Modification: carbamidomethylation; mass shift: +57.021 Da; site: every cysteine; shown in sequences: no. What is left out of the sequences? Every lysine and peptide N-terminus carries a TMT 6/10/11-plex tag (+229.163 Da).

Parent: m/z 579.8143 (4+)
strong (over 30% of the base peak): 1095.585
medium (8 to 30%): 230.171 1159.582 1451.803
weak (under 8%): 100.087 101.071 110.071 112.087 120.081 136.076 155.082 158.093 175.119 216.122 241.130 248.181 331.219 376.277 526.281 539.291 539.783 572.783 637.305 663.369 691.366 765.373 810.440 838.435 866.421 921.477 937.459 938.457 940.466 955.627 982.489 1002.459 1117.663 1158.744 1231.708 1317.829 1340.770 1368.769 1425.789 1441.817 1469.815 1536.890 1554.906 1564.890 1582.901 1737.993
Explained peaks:
whole tag	230.171
b10-H2O	1451.803
immonium F	120.081
b10	1469.815
b9	1368.769
b11	1582.901
immonium H	110.071
b8	1231.708
a10	1441.817
b11-H2O	1564.890
a9	1340.770
immonium Q	101.071
a11	1554.906
b7	1117.663
First choice: SAATAEKNHTIPGFQQAS - 0.90
Modifications: only the fixed ones
Elemental formula: C95[13C]8H164N26[15N]2O32
Calculated monoisotopic mass: 2315.2276 Da
Mass error: +0.2 ppm
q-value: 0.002
Protein: Steroid receptor RNA activator 1 (SRA1, Q9HD15)
Organism: Homo sapiens
Precursor neutral mass: 2315.228 Da

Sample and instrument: Species sampled: Homo sapiens. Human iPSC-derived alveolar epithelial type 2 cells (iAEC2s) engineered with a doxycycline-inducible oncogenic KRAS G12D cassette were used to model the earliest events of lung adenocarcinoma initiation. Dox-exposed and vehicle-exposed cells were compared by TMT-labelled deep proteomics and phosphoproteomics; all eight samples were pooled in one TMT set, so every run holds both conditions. Sample conditions: strain: iPSC line with NKX2-1 GFP and SFTPC tdTomato reporters; material: iPSC-derived alveolar epithelial type 2 cells; genotype: doxycycline-inducible KRAS G12D in AAVS1; extract: whole proteome; tmt mix: doxycycline vs vehicle. The proteins were cleaved with trypsin. Instrument = Q Exactive HF-X. Note that fragments of known charge are reported as if singly charged.